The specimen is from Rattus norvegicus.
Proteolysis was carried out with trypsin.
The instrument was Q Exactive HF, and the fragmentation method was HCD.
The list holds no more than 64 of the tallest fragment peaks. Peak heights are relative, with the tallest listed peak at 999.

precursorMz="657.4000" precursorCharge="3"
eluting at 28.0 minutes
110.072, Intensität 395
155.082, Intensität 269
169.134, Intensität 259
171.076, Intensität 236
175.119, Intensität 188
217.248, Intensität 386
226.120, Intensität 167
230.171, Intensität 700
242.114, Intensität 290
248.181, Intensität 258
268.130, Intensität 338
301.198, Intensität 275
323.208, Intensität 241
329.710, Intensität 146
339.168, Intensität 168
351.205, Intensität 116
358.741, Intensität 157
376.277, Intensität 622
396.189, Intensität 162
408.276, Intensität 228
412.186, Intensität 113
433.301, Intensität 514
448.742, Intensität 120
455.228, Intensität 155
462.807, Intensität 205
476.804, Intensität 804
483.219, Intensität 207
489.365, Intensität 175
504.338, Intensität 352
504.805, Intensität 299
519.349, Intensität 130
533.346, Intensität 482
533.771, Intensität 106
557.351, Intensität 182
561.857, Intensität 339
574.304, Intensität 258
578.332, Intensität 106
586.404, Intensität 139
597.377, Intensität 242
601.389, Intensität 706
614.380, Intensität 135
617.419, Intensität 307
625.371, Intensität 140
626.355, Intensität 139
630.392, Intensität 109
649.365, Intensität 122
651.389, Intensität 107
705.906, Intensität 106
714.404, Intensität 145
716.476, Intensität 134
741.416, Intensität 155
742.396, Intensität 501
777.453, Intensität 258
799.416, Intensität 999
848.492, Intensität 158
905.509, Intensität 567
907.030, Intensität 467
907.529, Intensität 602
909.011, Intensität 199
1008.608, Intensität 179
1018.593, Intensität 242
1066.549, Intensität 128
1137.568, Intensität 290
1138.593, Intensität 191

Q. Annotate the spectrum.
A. 376.277 = y1 +K[TMT6plex]; 489.365 = y2 +L; 617.419 = y4 +GA; 777.453 = y5 +C[Carbamidomethyl]; 848.492 = y6 +A; 905.509 = y7 +G; 1018.593 = y8 +L; 578.332 = y9(2+) +H; 716.476 = b2 +[TMT6plex]-K[TMT6plex]E; 358.741 = b2(2+); 408.276 = b3(2+) +V; 476.804 = b4(2+) +H; 533.346 = b5(2+) +L; 561.857 = b6(2+) +G; 597.377 = b7(2+) +A; 705.906 = b9(2+) +C[Carbamidomethyl]G; 741.416 = b10(2+) +A; 110.072 = imm(H); 230.171 = tag ion

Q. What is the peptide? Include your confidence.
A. [TMT6plex]-K[TMT6plex]EVHLGAC[Carbamidomethyl]GALK[TMT6plex] - almost certain